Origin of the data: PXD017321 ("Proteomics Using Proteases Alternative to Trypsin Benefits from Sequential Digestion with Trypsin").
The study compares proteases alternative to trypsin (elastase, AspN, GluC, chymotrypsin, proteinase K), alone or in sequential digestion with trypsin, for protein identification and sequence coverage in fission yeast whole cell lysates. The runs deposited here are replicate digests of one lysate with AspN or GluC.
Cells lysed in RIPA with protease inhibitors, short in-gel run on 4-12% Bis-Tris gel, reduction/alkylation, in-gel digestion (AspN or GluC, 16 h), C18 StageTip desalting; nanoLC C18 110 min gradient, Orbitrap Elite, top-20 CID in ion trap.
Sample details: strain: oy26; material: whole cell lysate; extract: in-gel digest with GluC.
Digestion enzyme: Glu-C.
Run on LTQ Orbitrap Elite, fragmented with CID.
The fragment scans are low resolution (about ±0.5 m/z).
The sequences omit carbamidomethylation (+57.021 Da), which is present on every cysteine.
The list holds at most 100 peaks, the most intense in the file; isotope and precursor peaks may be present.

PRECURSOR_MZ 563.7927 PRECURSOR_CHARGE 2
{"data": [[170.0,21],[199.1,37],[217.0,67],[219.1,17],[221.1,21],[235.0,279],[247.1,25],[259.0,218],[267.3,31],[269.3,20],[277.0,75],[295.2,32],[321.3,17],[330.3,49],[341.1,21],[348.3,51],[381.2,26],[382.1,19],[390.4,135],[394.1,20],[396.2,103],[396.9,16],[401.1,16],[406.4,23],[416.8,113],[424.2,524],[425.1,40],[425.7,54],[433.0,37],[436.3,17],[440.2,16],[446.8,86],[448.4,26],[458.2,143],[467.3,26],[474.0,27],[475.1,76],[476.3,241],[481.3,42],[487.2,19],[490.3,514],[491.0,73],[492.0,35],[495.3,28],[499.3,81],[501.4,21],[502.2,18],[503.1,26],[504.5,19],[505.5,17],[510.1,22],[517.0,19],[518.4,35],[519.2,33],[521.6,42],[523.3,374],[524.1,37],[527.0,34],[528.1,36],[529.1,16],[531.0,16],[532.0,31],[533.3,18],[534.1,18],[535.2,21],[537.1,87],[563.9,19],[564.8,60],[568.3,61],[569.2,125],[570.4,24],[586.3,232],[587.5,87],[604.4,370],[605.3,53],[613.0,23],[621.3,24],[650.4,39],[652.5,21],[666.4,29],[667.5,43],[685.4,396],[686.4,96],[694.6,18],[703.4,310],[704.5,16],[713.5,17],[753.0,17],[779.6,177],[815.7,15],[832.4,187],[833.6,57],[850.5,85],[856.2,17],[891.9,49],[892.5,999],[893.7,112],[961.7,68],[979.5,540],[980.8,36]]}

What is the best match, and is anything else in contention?
[Acetyl]-SFFVQKLSE
Estimated probability: 0.99

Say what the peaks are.
235.0 → y2
259.0 → b2-H2O
330.3 → y3-H2O
348.3 → y3
390.4 → b6^2
396.2 → a3
416.8 → y7-H2O^2
424.2 → b3
425.1 → b3 isotope
425.7 → y7^2
446.8 → b7^2
458.2 → y4-H2O
476.3 → y4
490.3 → b8^2 or y8-H2O^2
495.3 → a4
499.3 → y8^2
523.3 → b4
524.1 → b4 isotope
586.3 → y5-H2O
587.5 → y5-H2O isotope
604.4 → y5
605.3 → y5 isotope
703.4 → y6
704.5 → y6 isotope
832.4 → y7-H2O
850.5 → y7
892.5 → b7
893.7 → b7 isotope
979.5 → b8